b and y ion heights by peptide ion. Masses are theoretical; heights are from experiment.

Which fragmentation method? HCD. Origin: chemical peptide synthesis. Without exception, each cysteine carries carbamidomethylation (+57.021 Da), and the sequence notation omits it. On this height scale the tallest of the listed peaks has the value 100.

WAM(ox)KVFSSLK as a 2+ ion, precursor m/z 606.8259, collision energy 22
147.113	50	y1
258.124	33	b2
260.197	8	y2
347.229	8	y3
405.159	25	b3
434.261	17	y4
478.268	100	y8^2+
513.786	50	y9^2+
533.254	8	b4
581.329	42	y5
632.323	25	b5
680.398	42	y6
779.391	17	b6
808.493	42	y7
955.528	33	y8
1026.565	8	y9

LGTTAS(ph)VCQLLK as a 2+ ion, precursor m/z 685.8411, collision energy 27
147.113	74	y1
171.113	33	b2
260.197	55	y2
272.160	40	b3
373.281	30	y3
444.245	15	b5
501.340	18	y4
550.265	39	y9^2+
600.788	40	y10^2+
629.299	19	y11^2+
661.370	97	y5
760.439	37	y6
927.437	100	y7
998.474	67	y8
1099.522	45	y9
1111.485	9	b10
1200.569	9	y10
1257.591	15	y11

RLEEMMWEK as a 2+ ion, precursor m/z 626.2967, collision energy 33
147.113	62	y1
270.192	3	b2
276.155	30	y2
399.235	7	b3
462.235	20	y3
488.723	5	b7^2+
528.278	20	b4
593.275	6	y4
659.318	37	b5
724.316	4	y5
790.359	100	b6
853.358	1	y6
976.438	61	b7
982.401	1	y7
1095.485	2	y8
1105.480	48	b8

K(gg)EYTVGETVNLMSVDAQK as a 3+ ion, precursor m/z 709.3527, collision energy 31
147.113	21	y1
275.171	12	y2
346.208	22	y3
372.188	16	b2
461.235	26	y4
511.743	11	b8^2+
535.251	12	b3
560.304	17	y5
603.313	4	y11^2+
618.299	10	b10^2+
636.299	12	b4
647.336	88	y6
674.841	16	b11^2+
735.367	40	b5
778.376	100	y7
792.389	19	b6
891.460	33	y8
921.431	35	b7
1005.503	83	y9
1022.479	34	b8
1104.572	9	y10
1121.547	11	b9
1235.590	14	b10

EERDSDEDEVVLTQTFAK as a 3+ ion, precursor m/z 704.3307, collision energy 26
147.113	8	y1
218.150	5	y2
365.218	8	y3
404.732	3	y7^2+
454.266	3	y8^2+
466.266	13	y4
488.678	11	b8^2+
553.199	50	b9^2+
594.325	21	y5
602.734	45	b10^2+
652.268	16	b11^2+
695.372	100	y6
732.279	5	b6
808.456	97	y7
861.322	8	b7
907.525	76	y8
976.349	16	b8
1006.593	11	y9
1105.392	79	b9
1204.460	55	b10
1303.528	18	b11

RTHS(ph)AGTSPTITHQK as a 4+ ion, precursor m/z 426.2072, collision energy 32
147.113	13	y1
198.111	11	b3^2+
206.619	3	y3^2+
275.171	30	y2
281.610	14	b4^2+
313.685	5	y5^2+
345.640	17	b6^2+
395.215	26	b3
396.163	9	b7^2+
412.230	41	y3
412.735	18	y7^2+
439.679	22	b8^2+
513.278	100	y4
626.362	53	y5
690.272	8	b6
727.410	31	y6
791.320	4	b7
824.462	11	y7
878.352	4	b8
911.495	3	y8

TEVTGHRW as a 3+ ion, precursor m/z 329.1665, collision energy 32
205.097	2	y1
231.098	7	b2
249.632	30	y3^2+
278.143	24	y4^2+
328.667	28	y5^2+
361.198	25	y2
378.201	3	y6^2+
498.257	24	y3
555.279	74	y4
656.326	100	y5
755.395	2	y6

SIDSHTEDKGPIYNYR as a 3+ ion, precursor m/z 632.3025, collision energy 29
175.119	10	y1
201.123	18	b2
316.150	9	b3
338.182	4	y2
413.216	28	y6^2+
441.727	11	y7^2+
452.225	11	y3
505.775	9	y8^2+
535.741	3	b10^2+
540.241	4	b5
563.288	9	y9^2+
584.267	2	b11^2+
615.289	43	y4
627.809	7	y10^2+
640.810	5	b12^2+
641.289	7	b6
678.333	33	y11^2+
728.373	20	y5
746.863	21	y12^2+
770.332	4	b7
790.379	26	y13^2+
825.425	25	y6
847.892	100	y14^2+
882.447	37	y7
885.358	12	b8
904.434	2	y15^2+
1010.542	6	y8
1013.453	8	b9
1070.475	6	b10
1254.611	5	y10
1355.659	3	y11

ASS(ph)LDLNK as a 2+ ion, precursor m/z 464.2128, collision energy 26
147.113	25	y1
159.076	66	b2
261.156	35	y2
326.075	11	b3
374.240	32	y3
428.694	41	y7^2+
489.267	100	y4
554.186	15	b5
602.351	42	y5
769.349	67	y6
856.381	24	y7

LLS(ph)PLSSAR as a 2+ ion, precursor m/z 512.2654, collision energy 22
175.119	2	y1
227.175	52	b2
246.156	2	y2
315.682	9	y6^2+
333.188	9	y3
394.174	65	b3
399.181	15	y7^2+
420.220	22	y4
455.723	29	y8^2+
533.304	10	y5
604.311	4	b5
630.357	100	y6
797.355	90	y7
910.439	5	y8

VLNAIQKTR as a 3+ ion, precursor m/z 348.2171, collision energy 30
175.119	14	y1
213.160	8	b2
266.664	3	y4^2+
276.167	19	y2
323.206	19	y5^2+
327.203	6	b3
358.724	28	y6^2+
404.262	35	y3
415.746	40	y7^2+
472.288	27	y8^2+
532.320	100	y4
645.404	66	y5
716.441	50	y6
830.484	21	y7

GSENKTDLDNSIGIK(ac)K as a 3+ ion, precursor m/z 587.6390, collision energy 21
145.061	4	b2
147.113	7	y1
300.708	7	y5^2+
317.218	8	y2
344.224	4	y6^2+
388.146	1	b4
401.245	6	y7^2+
423.204	2	b8^2+
430.302	6	y3
458.759	3	y8^2+
480.717	10	b9^2+
487.324	100	y4
515.301	2	y9^2+
516.241	2	b5
537.739	12	b10^2+
572.814	2	y10^2+
581.255	41	b11^2+
600.408	35	y5
617.289	2	b6
637.797	8	b12^2+
666.307	3	b13^2+
687.440	15	y6
732.316	8	b7
744.407	12	y13^2+
801.483	11	y7
807.902	5	b15^2+
808.928	12	y14^2+
845.400	7	b8
916.510	4	y8
960.427	11	b9
1074.470	4	b10
1161.502	10	b11

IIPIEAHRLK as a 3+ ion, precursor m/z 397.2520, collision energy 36
147.113	42	y1
227.175	10	b2
260.197	6	y2
277.182	3	y4^2+
312.701	10	y5^2+
377.222	8	y6^2+
416.298	12	y3
433.764	6	y7^2+
482.290	10	y8^2+
553.357	15	y4
624.394	51	y5
753.437	100	y6
866.521	39	y7